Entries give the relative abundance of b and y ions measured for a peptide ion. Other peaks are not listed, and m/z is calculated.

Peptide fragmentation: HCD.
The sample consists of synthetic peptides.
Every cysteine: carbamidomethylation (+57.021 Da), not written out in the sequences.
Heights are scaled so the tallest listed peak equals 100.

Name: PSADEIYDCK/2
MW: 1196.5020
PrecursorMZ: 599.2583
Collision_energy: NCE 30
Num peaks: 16
147.1128 10 y1
185.0921 48 b2
256.1292 13 b3
307.1435 100 y2
371.1561 37 b4
422.1704 22 y3
500.1987 29 b5
585.2337 51 y4
613.2828 16 b6
698.3178 26 y5
776.3461 6 b7
827.3604 25 y6
891.3730 26 b8
942.3873 31 y7
1013.4244 61 y8
1100.4564 96 y9

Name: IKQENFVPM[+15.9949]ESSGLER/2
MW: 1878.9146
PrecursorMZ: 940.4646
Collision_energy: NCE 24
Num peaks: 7
370.2449 6 b3
760.3988 6 b6
859.4672 50 b7
883.9225 12 y15²⁺
1021.4619 100 y9
1120.5303 19 y10
1510.6842 6 y13

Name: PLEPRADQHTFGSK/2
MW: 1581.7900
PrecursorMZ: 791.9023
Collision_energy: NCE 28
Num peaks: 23
147.1128 8 y1
211.1441 15 b2
234.1448 13 y2
291.1663 43 y3
340.1867 24 b3
438.2347 46 y4
539.2824 30 y5
573.2885 28 b10²⁺
573.7861 13 y10²⁺
622.3126 100 y11²⁺
646.8228 13 b11²⁺
675.3335 46 b12²⁺
676.3413 13 y6
686.8339 21 y12²⁺
718.8495 47 b13²⁺
779.4046 81 b7
804.3999 42 y7
907.4632 11 b8
1044.5221 31 b9
1145.5698 20 b10
1146.5651 14 y10
1243.6178 16 y11
1292.6382 17 b11

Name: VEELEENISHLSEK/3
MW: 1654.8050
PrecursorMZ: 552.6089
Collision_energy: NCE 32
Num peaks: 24
147.1128 28 y1
229.1183 100 b2
276.1554 9 y2
350.6848 3 y6²⁺
358.1609 21 b3
363.1874 40 y3
407.2269 4 y7²⁺
464.2484 9 y8²⁺
471.2449 3 b4
476.2715 25 y4
528.7697 16 y9²⁺
593.2910 30 y10²⁺
600.2875 3 b5
613.3304 25 y5
649.8329 45 y11²⁺
700.3624 88 y6
714.3542 50 y12²⁺
729.3301 3 b6
778.8755 28 y13²⁺
813.4465 27 y7
927.4894 39 y8
1056.5320 43 y9
1185.5746 37 y10
1298.6587 7 y11